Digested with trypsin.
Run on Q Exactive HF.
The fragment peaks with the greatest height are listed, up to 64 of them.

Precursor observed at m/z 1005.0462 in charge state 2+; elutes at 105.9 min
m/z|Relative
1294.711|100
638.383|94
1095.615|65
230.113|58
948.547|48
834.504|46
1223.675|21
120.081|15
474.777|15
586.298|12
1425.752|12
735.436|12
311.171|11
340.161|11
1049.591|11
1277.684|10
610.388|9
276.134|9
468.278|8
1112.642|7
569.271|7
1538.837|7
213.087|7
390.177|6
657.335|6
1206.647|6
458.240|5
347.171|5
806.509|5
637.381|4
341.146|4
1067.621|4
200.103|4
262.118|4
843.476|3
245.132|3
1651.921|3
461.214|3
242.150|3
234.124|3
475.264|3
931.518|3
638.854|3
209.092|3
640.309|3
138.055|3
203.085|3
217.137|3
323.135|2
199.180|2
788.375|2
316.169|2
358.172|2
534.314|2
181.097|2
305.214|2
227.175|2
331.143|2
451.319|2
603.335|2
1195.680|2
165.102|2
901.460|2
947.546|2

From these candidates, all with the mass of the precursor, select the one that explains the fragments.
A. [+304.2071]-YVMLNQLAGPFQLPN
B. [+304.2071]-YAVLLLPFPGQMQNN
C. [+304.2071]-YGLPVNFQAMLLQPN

Choose C, [+304.2071]-YGLPVNFQAMLLQPN. Matched b and y ions by option: 4 for A, 2 for B and 13 for C.

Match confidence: confident, 99%
What each peak is:
mz,ion
230.113,y(2)
358.172,y(3)
468.278,b(1)
638.383,b(3)
735.436,b(4)
834.504,b(5)
948.547,b(6)
1095.615,b(7)
1223.675,b(8)
1294.711,b(9)
1425.752,b(10)
1538.837,b(11)
1651.921,b(12)
213.087,y(2)-17
340.161,y(3)-18
341.146,y(3)-17
931.518,b(6)-17
1206.647,b(8)-17
1277.684,b(9)-17
610.388,a(3)
806.509,a(5)
1067.621,a(7)
1195.680,a(8)
199.180,int(LL-28)
200.103,int(QA)
203.085,int(AM)
217.137,int(ML-28)
227.175,int(LL)
234.124,int(NF-28)
242.150,int(LQ)
245.132,int(ML)
262.118,int(NF)
276.134,int(FQ)
311.171,int(PVN)
316.169,int(AML)
331.143,int(QAM)
347.171,int(FQA)
390.177,int(NFQ)
458.240,int(PVNF)
461.214,int(NFQA)
586.298,int(PVNFQ)
657.335,int(PVNFQA)
120.081,Imm-F
305.214,tag ion